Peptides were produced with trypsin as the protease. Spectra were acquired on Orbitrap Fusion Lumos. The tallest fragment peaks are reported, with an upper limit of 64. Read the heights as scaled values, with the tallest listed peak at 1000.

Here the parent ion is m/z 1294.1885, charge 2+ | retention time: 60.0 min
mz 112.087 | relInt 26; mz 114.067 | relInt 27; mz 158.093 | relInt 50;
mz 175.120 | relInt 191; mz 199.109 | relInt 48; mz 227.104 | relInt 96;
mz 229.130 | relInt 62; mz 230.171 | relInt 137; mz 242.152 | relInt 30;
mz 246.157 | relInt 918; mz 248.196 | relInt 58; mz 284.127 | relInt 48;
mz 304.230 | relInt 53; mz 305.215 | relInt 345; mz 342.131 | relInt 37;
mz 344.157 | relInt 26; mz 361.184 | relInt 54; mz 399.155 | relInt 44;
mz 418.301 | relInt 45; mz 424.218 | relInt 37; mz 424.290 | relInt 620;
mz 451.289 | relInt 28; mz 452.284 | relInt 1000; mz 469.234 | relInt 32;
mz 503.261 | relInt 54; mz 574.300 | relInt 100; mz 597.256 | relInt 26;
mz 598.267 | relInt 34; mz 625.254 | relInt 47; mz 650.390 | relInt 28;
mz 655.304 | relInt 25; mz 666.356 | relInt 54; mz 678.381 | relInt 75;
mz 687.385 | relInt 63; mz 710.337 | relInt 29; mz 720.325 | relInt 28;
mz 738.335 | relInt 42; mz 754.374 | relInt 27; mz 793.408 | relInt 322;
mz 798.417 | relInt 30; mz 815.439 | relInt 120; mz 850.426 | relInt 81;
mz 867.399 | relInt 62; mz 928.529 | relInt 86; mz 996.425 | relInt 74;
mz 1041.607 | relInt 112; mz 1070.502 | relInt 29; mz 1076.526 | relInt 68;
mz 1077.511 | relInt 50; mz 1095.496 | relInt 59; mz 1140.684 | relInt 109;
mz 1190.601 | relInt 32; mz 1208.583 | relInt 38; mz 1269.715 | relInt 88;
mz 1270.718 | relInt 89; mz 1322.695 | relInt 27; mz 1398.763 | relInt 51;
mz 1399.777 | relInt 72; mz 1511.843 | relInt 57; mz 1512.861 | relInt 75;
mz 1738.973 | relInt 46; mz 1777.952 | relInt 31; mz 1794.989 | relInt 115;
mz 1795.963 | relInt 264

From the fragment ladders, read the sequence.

The precursor ion at m/z 1294.1885 carries charge 2+, so its neutral mass is 2586.362 Da.

With water plus a proton (19.018) as the starting point, the y ladder from the C-terminus reads:
y1 175.120: +156.102 = R
y2 246.157: +71.037 = A
y3 361.184: +115.027 = D
y5 503.261: +142.077 = a gap consistent with A + A
y6 574.300: +71.039 = A
y7 687.385: +113.085 = L/I
y8 815.439: +128.054 = Q
y9 928.529: +113.090 = L/I
y10 1041.607: +113.078 = L/I
y11 1140.684: +99.077 = V
y12 1269.715: +129.031 = E
y13 1398.763: +129.048 = E
y14 1511.843: +113.080 = L/I
The gap from the last y ion to the whole peptide (MH+) is 1075.53, which corresponds to an unresolved gap

Series: b; read from: N-terminus; start: a proton (1.007):
b1 452.284: +451.277 = F with the terminal +304.21
b3 678.381: +226.097 = a gap that fits E + P (order open)
b4 793.408: +115.027 = D
b5 850.426: +57.018 = G
b7 1076.526: +226.100 = a gap that fits E + P (order open)

Sequence with mass gaps: (tmtpro)-F[226.097]DG[226.100]LEEVLLQLA[142.077]DAR. Read L as L or I.

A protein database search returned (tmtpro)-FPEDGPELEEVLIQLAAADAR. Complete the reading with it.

226.097 = PE (calculated 226.095)
226.100 = PE (calculated 226.095)
142.077 = AA (calculated 142.074)
Its calculated mass is 2586.350 Da, and the precursor gives 2586.362.

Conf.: 0.99
Marked peaks:
imm R-NH3	112.087
y1-NH3	158.093
y1	175.120
internal PE-CO	199.109
internal PE	227.104
y2-NH3	229.130
internal IQ	242.152
y2	246.157
internal GPE	284.127
tag ion	305.215
internal PED	342.131
y3-NH3	344.157
y3	361.184
internal PEDG	399.155
a1	424.290
b1	452.284
internal PELE	469.234
y5	503.261
y6	574.300
a3	650.390
b3	678.381
y7	687.385
b4	793.408
y8-NH3	798.417
y8	815.439
b5	850.426
y9	928.529
y10	1041.607
b7	1076.526
y11	1140.684
y12	1269.715
y12 iso1	1270.718
y13	1398.763
y13 iso1	1399.777
y14	1511.843
y17-NH3	1777.952